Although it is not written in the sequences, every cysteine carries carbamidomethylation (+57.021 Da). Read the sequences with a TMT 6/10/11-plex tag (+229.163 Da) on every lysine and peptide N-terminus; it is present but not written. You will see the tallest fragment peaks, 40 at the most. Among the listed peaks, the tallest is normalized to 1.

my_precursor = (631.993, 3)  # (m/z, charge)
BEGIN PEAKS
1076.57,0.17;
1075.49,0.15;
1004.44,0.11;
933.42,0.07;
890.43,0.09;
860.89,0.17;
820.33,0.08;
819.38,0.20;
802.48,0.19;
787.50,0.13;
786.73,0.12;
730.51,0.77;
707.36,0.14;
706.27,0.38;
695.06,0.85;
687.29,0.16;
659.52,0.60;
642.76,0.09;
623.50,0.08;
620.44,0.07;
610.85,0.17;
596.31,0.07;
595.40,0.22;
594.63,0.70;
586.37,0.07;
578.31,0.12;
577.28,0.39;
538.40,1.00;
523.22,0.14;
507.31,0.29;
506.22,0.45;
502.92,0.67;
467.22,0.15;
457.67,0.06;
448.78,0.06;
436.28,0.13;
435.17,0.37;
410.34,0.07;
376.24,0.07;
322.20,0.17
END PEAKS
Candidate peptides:
#1 GTGELDMAALEAALM(ox)R - firm, 99%
Mods: oxidation on M15 | Bond coverage: 10 of 15 | Observed mass: 1892.957 Da
Labelled peaks: 538.40: b9++; 695.06: b12++; 730.51: b13++; 594.63: b10++; 502.92: b8++; 659.52: b11++; 506.22: y4; 577.28: y5; 706.27: y6; 435.17: y3; 819.38: y7; 322.20: y2; 860.89: b15++; 687.29: b5; 1075.49: b9; 467.22: b7++; 707.36: y6 isotope; 436.28: y3 isotope; 578.31: y5 isotope; 786.73: b14++; 1004.44: b8; 890.43: y8; 820.33: y7 isotope; 933.42: b7; 410.34: y7++

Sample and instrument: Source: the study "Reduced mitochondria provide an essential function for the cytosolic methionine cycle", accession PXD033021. Biological source: Paratrimastix pyriformis. The sample: material: cells; tmt channels: differential centrifugation subcellular fractions (LOPIT). The digest was prepared with trypsin. The spectra come from Orbitrap Fusion, and fragmentation was by CID. Low-resolution MS/MS; allow 0.5 m/z on fragment masses.